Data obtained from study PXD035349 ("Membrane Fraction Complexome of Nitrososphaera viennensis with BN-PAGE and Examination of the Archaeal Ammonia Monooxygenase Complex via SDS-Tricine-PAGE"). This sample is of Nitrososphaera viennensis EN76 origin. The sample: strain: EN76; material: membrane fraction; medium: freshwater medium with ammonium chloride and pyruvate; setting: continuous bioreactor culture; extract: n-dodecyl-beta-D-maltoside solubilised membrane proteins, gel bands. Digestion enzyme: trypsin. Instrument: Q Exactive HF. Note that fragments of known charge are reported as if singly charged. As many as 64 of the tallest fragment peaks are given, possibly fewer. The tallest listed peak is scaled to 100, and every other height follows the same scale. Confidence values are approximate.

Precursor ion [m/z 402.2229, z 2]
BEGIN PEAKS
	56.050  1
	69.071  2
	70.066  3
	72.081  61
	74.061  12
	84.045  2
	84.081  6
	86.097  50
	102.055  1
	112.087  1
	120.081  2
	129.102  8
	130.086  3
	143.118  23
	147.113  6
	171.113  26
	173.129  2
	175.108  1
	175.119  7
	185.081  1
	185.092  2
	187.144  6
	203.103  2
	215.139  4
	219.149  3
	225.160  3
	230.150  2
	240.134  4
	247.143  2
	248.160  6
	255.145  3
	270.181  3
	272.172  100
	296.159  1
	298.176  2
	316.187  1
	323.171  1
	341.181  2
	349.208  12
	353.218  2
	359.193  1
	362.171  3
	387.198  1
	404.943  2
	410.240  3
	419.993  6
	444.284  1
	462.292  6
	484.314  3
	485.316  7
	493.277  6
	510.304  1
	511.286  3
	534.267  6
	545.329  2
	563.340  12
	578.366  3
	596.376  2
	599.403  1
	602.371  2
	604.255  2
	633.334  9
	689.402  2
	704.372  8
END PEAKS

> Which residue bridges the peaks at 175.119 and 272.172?
They sit 97.053 apart, and that matches proline (P) (residue mass 97.053).

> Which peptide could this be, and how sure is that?
1. VAVFDPR, probability 99%

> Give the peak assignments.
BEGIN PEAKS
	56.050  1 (?)
	69.071  2 (?)
	70.066  3 (Imm-P)
	72.081  61 (Imm-V)
	74.061  12 (?)
	84.045  2 (?)
	84.081  6 (?)
	86.097  50 (?)
	102.055  1 (?)
	112.087  1 (Imm-R-NH3)
	120.081  2 (Imm-F)
	129.102  8 (?)
	130.086  3 (?)
	143.118  23 (a2)
	147.113  6 (?)
	171.113  26 (b2)
	173.129  2 (?)
	175.108  1 (?)
	175.119  7 (y1)
	185.081  1 (?)
	185.092  2 (?)
	187.144  6 (?)
	203.103  2 (?)
	215.139  4 (?)
	219.149  3 (int. VF-CO)
	225.160  3 (?)
	230.150  2 (?)
	240.134  4 (?)
	247.143  2 (int. VF)
	248.160  6 (?)
	255.145  3 (y2-NH3)
	270.181  3 (b3)
	272.172  100 (y2)
	296.159  1 (?)
	298.176  2 (?)
	316.187  1 (?)
	323.171  1 (?)
	341.181  2 (?)
	349.208  12 (?)
	353.218  2 (?)
	359.193  1 (?)
	362.171  3 (int. VFD)
	387.198  1 (y3)
	404.943  2 (?)
	410.240  3 (?)
	419.993  6 (?)
	444.284  1 (?)
	462.292  6 (?)
	484.314  3 (?)
	485.316  7 (?)
	493.277  6 (?)
	510.304  1 (?)
	511.286  3 (?)
	534.267  6 (y4)
	545.329  2 (?)
	563.340  12 (?)
	578.366  3 (?)
	596.376  2 (?)
	599.403  1 (?)
	602.371  2 (?)
	604.255  2 (?)
	633.334  9 (y5)
	689.402  2 (?)
	704.372  8 (y6)
END PEAKS

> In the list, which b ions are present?
b2 and b3.

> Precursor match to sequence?
The m/z calculates to 402.2241, so the error is -3.1 ppm.

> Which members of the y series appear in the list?
y1, y2, y3, y4, y5 and y6.

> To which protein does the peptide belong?
Copper resistance protein CopC/CopD (NVIE_014310, A0A060HR63), residues 870 to 876.